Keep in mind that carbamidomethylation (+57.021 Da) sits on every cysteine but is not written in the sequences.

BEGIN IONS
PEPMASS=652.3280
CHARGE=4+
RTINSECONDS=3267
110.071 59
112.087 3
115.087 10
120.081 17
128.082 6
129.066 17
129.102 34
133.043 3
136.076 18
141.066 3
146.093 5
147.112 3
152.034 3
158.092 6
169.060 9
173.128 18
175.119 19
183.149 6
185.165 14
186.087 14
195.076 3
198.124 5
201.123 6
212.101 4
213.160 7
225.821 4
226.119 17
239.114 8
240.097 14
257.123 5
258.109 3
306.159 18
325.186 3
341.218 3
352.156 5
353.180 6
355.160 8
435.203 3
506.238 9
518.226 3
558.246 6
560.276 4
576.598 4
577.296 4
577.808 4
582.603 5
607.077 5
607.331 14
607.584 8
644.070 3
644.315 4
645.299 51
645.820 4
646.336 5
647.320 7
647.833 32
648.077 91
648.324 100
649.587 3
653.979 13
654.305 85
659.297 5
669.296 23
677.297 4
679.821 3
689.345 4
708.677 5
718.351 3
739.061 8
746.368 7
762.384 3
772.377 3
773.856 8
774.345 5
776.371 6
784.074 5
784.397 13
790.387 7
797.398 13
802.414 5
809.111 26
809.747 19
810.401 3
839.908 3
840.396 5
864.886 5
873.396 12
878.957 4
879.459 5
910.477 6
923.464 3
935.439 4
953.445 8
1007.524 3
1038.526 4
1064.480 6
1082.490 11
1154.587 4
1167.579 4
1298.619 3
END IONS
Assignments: [(175.119, "y1 +R"), (306.159, "y2 +M"), (435.203, "y3 +E"), (506.238, "y4 +A"), (669.296, "y5 +Y"), (797.398, "y6 +K"), (910.477, "y7 +L"), (1038.526, "y8 +Q"), (1167.579, "y9 +E"), (1298.619, "y10 +M"), (718.351, "y11 2+ +H"), (708.677, "y17 3+"), (746.368, "y18 3+ +L"), (784.074, "y19 3+ +L"), (257.123, "b2 +QQ"), (158.092, "y1-NH3"), (239.114, "b2-H2O"), (240.097, "b2-NH3"), (353.180, "b3-NH3"), (1007.524, "b9-NH3"), (1154.587, "b10-NH3"), (577.808, "b10-NH3 2+"), (646.336, "b11-NH3 2+"), (776.371, "b13-NH3 2+"), (839.908, "b14-H2O 2+"), (840.396, "b14-NH3 2+"), (647.833, "parent-H2O 4+"), (648.077, "parent-NH3 4+"), (110.071, "H immonium"), (112.087, "R-NH3 immonium"), (120.081, "F immonium"), (136.076, "Y immonium"), (648.324, "parent-NH3 4+ iso1")]
Best candidate: QQLLADRQAFHMEQLKYAEMR
Assignment confidence: near certain
Mods: none
Formula: C113H180N34O33S2
Calculated mass: 2605.2893 Da
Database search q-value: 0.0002
Source protein: SWI/SNF complex subunit SMARCC2 (SMARCC2, Q8TAQ2)
Protein positions: 925-945
Measured neutral mass: 2605.283 Da

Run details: Species of origin: Homo sapiens. Sample details: strain: Expi293F; material: purified recombinant PBAF complex bound to acetylated nucleosome; treatment: DSS cross-linking with ADP-BeF3. Proteolysis: trypsin. Instrument: Q Exactive; fragmentation: HCD.